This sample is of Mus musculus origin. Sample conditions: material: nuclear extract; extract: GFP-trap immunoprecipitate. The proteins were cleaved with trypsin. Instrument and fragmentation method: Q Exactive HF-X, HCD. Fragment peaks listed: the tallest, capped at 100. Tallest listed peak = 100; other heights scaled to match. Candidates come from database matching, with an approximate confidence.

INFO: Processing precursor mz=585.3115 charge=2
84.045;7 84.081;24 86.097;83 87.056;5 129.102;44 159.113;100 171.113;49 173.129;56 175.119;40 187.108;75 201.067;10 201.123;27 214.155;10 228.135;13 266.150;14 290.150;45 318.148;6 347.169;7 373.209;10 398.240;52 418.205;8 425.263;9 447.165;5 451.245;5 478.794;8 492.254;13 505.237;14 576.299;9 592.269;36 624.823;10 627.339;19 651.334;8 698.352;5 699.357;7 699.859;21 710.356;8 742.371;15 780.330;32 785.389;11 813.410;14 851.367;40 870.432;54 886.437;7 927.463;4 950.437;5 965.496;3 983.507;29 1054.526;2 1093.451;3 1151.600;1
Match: SVLGADTQPGPK (confidence 99%)
Molecular formula: C50H84N14O18; Theoretical neutral mass: 1168.6088 Da; Precursor mass error: -0.3 ppm; Matched intensity: 54%; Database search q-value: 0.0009; Source protein: Lysine-specific demethylase 3B (Kdm3b, Q6ZPY7); Taxon: Mus musculus; Measured neutral mass: 1168.608 Da
Assignments:
398.240	y4
627.339	y6
742.371	y7
813.410	y8
870.432	y9
983.507	y10
492.254	y10(2+)
187.108	b2
129.102	y1-H2O
965.496	y10-H2O
159.113	a2
576.299	p-H2O(2+)
171.113	internal LG
84.045	imm. Q-NH3
84.081	imm. K-NH3
86.097	imm. L/I